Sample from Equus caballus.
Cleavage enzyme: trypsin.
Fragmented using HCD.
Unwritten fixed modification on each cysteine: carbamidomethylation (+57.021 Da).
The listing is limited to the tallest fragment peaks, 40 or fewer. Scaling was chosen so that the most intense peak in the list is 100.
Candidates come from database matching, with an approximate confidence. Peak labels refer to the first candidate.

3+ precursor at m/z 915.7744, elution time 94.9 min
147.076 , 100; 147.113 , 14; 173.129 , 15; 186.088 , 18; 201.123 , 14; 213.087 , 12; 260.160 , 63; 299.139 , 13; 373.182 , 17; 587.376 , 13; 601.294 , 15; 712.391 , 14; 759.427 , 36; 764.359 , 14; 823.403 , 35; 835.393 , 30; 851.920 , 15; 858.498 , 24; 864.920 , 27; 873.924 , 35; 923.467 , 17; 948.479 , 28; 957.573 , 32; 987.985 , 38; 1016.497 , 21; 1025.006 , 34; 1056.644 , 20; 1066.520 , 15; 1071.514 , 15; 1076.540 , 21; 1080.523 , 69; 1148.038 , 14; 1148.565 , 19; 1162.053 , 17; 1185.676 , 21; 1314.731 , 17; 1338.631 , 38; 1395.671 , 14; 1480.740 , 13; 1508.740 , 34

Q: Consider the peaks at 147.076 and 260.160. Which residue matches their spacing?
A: The gap is 113.084, which matches leucine or isoleucine (L/I), residue mass 113.084.

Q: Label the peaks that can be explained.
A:
| m/z | ion |
|---|---|
| 147.076 | y1+ +Q |
| 260.160 | y2+ +L |
| 373.182 | b3+ +RTD |
| 601.294 | b5+ +EV |
| 764.359 | b6+ +Y |
| 835.393 | b7+ +A |
| 948.479 | b8+ +L |
| 1076.540 | b10+ +GA |
| 1338.631 | b12+ +FD |
| 1395.671 | b13+ +G |
| 1508.740 | b14+ +L |
| 823.403 | b15++ +H |
| 873.924 | b16++ +T |
| 923.467 | b17++ +V |
| 987.985 | b18++ +E |
| 1016.497 | b19++ +G |
| 1080.523 | b20++ +Q |
| 1162.053 | b21++ +Y |
| 864.920 | b16-H2O++ |
| 1071.514 | b20-H2O++ |
| 1480.740 | a14+ |
| 173.129 | int(TV-CO) |
| 186.088 | int(GQ) |
| 201.123 | int(TV) |

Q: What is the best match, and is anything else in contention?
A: RTDEVYALGAFDGLHTVEGQYYLQ
Estimated confidence: 0.99

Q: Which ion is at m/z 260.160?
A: m/z 260.160 is y2+: the last 2 residues (LQ), charge 1+.

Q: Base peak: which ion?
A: For m/z 147.076, the assignment is y1+: the last residue (Q), charge 1+.

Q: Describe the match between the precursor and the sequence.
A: Taking 915.7767 as the calculated m/z, the error equals -2.5 ppm.